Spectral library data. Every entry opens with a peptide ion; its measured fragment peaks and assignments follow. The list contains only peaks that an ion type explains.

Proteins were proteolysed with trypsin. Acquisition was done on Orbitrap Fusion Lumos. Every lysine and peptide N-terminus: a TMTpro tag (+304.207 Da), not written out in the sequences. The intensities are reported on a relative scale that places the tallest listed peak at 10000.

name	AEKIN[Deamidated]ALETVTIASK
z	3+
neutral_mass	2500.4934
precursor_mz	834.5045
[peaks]
376.2501=1457 <b1>
451.3202=3215 <y1>
469.2993=1194 <b3(2+)>
538.3495=5093 <y2>
583.3577=10000 <b5(2+)>
609.3860=6462 <y3>
618.8755=2789 <b6(2+)>
675.4175=1882 <b7(2+)>
722.4702=2341 <y4>
739.9379=2979 <b8(2+)>
781.4539=1350 <b9-H2O(2+)>
790.4626=2671 <b9(2+)>
823.5211=4224 <y5>
830.9889=1694 <b10-H2O(2+)>
881.5157=2344 <b11-H2O(2+)>
1050.6807=1458 <b4>
1336.8010=2632 <y10>
Match confidence: firm, 98%

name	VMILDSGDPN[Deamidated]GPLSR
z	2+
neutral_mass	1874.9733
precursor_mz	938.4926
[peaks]
175.1186=441 <y1>
305.2144=244 <whole tag>
355.1949=219 <internal GPLS>
376.2883=658 <a1>
404.2819=1572 <b1>
512.2818=220 <y5-NH3>
529.3080=10000 <y5>
535.3215=1511 <b2>
620.4150=205 <a3>
644.3400=188 <y6>
648.4078=1615 <b3>
723.3782=468 <y7-H2O>
724.3560=391 <y7-NH3>
741.3871=8062 <y7>
761.4920=561 <b4>
876.5178=891 <b5>
963.5544=287 <b6>
1000.4670=432 <y10>
1135.5961=3408 <b8>
1228.5905=237 <y12>
1347.6820=881 <b10>
1472.7058=404 <y14>
Match confidence: firm, 99%